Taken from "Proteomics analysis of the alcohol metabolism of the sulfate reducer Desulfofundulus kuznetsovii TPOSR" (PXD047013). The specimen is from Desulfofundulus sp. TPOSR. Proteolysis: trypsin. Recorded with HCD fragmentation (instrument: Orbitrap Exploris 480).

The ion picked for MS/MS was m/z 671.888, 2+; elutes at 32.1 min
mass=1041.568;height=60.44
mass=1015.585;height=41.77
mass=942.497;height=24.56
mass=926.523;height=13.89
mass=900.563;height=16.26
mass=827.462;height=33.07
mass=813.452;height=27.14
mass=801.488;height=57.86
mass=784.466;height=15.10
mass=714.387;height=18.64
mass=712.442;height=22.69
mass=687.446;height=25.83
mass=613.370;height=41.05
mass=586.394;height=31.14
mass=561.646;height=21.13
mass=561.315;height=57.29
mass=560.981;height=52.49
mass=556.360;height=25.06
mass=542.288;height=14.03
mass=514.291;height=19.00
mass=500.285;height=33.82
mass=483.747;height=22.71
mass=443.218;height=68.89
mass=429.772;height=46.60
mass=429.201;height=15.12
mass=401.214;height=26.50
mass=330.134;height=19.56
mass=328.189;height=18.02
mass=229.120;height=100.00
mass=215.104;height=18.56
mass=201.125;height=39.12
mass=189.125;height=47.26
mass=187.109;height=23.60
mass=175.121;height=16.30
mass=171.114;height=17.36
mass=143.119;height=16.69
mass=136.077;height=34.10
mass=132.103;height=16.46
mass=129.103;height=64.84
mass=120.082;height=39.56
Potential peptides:
1. IDVDVNTGKVIGL (99%)
Elemental formula: C59H103N15O20; Theoretical neutral mass: 1341.7504 Da; Share of listed intensity explained: 55%; Cleavages seen: 10 of 12; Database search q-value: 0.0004; Protein: Formate--tetrahydrofolate ligase (fhs, A0A1M6DXT7); Cleavage: one end was not made by the enzyme
Annotated peaks:
b2	229.120
b4	443.218
b10	1041.568
y8	801.488
y2	189.125
y10	1015.585
a2	201.125
y6	586.394
int NTGK	401.214
y7	687.446
b9	942.497
int DV-CO	187.109
int DVD	330.134
a5	514.291
int DV	215.104
b3	328.189
y2-H2O	171.114
y1	132.103
y9	900.563
int DVDV	429.201
y8-NH3	784.466
b5	542.288